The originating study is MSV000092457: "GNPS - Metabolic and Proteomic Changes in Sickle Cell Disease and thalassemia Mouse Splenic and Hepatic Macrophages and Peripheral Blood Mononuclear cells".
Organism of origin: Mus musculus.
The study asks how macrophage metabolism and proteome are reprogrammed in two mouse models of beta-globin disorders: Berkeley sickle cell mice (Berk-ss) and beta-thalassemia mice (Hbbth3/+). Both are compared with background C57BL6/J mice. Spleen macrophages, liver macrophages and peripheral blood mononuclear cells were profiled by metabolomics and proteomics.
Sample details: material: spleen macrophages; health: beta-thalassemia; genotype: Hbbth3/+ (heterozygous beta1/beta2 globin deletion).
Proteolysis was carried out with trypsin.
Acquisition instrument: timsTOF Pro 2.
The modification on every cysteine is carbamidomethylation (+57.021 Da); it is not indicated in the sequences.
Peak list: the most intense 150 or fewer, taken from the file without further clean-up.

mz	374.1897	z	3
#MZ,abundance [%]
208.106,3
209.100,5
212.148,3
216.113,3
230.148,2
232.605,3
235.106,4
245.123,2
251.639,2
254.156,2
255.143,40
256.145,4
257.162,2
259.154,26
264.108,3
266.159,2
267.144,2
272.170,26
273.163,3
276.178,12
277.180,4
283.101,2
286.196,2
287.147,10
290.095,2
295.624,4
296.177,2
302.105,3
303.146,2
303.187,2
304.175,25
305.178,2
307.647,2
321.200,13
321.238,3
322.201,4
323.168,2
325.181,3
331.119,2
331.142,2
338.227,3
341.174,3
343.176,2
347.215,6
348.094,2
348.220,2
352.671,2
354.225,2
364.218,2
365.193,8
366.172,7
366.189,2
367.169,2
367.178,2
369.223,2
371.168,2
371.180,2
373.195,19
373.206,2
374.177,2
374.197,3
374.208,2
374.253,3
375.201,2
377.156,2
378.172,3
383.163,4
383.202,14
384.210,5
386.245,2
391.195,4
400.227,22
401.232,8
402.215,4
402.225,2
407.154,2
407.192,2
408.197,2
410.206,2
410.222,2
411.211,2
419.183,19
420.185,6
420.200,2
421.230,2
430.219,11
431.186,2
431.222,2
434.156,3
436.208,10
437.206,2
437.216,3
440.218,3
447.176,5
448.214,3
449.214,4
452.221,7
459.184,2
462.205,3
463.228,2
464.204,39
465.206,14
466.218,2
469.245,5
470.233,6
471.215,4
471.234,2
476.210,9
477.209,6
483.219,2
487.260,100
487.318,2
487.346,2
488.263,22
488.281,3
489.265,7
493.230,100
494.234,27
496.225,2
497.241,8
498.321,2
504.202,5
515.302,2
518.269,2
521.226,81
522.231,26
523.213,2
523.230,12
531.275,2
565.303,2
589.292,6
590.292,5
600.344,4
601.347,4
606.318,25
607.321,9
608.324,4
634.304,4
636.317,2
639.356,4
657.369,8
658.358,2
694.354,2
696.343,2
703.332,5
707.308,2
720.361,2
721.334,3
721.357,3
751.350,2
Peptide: RFCGLSQPR - 99%
Mods: only the fixed ones
Theoretical neutral mass: 1119.5607 Da
Share of listed intensity explained: 65%
Source protein: Eosinophil peroxidase (Epx, P49290)
Precursor neutral mass: 1119.547 Da
Stretches of unproven order: R1-F2, P8-R9
Fragment assignments:
| m/z | ion |
|---|---|
| 487.260 | y4 |
| 493.230 | a4 |
| 521.226 | b4 |
| 255.143 | y2-NH3 |
| 464.204 | b3 |
| 494.234 | a4 iso1 |
| 272.170 | y2 |
| 522.231 | b4 iso1 |
| 304.175 | b2 |
| 606.318 | a5 |
| 488.263 | y4 iso1 |
| 400.227 | y3 |
| 465.206 | b3 iso1 |
| 383.202 | y3-NH3 |
| 276.178 | a2 |
| 523.230 | b4 iso2 |
| 287.147 | b2-NH3 |
| 436.208 | a3 |
| 607.321 | a5 iso1 |
| 401.232 | y3 iso1 |
| 657.369 | y6 |
| 489.265 | y4 iso2 |
| 470.233 | y4-NH3 |
| 504.202 | b4-NH3 |
| 447.176 | b3-NH3 |
| 703.332 | b6-H2O |
| 469.245 | y4-H2O |
| 600.344 | y5 |
| 608.324 | a5 iso2 |
| 277.180 | a2 iso1 |
| 639.356 | y6-H2O |
| 256.145 | y2-NH3 iso1 |
| 634.304 | b5 |
| 721.334 | b6 |
| 232.605 | b3++ |
| 471.234 | y4-NH3 iso1 |
| 331.142 | internal CGL |
| 305.178 | b2 iso1 |